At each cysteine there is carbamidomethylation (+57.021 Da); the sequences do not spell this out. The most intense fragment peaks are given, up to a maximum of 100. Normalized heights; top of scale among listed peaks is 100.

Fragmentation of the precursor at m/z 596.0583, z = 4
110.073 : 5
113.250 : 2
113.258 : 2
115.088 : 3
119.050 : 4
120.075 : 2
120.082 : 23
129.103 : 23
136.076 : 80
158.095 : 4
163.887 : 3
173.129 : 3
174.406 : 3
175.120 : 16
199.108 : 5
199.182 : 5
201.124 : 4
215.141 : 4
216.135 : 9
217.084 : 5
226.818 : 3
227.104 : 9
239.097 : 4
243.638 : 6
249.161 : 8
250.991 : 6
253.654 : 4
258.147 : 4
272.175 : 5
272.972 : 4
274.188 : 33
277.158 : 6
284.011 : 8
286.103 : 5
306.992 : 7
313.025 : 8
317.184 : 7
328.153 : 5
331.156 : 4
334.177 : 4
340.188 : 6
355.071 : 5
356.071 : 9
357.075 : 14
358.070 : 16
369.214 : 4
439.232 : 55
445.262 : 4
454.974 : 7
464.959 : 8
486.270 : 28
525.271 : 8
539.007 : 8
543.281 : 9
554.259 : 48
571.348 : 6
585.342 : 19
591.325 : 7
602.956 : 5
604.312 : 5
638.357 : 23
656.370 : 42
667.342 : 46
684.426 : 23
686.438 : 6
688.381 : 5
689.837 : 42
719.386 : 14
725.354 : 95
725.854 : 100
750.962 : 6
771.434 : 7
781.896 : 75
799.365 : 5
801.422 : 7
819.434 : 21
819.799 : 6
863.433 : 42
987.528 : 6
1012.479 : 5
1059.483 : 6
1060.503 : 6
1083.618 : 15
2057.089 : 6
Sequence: SKTPEIYLAYRNFMIDTYR [almost certain, 99%]
Mass error: +6.5 ppm
Explained intensity: 65%
Bonds covered: 11 of 18
Peak annotations: imm(F) 120.082 | imm(Y) 136.076 | y1-NH3+ 158.095 | y1+ 175.120 | b2-NH3+ 199.108 | b2+ 216.135 | internal DT 217.084 | internal PE 227.104 | internal IY-CO 249.161 | internal IY 277.158 | b3+ 317.184 | internal TPE 328.153 | y5++ 334.177 | internal PEI 340.188 | y3+ 439.232 | b5-H2O+ 525.271 | b5+ 543.281 | y4+ 554.259 | b6-H2O+ 638.357 | b6+ 656.370 | y5+ 667.342 | y10++ 689.837 | y11++ 725.354 | y11++ 13C 725.854 | y12++ 781.896 | b7-H2O+ 801.422 | b7+ 819.434 | y13++ 863.433

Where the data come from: The sample was prepared from Homo sapiens. Digested with trypsin. Fragmented using HCD.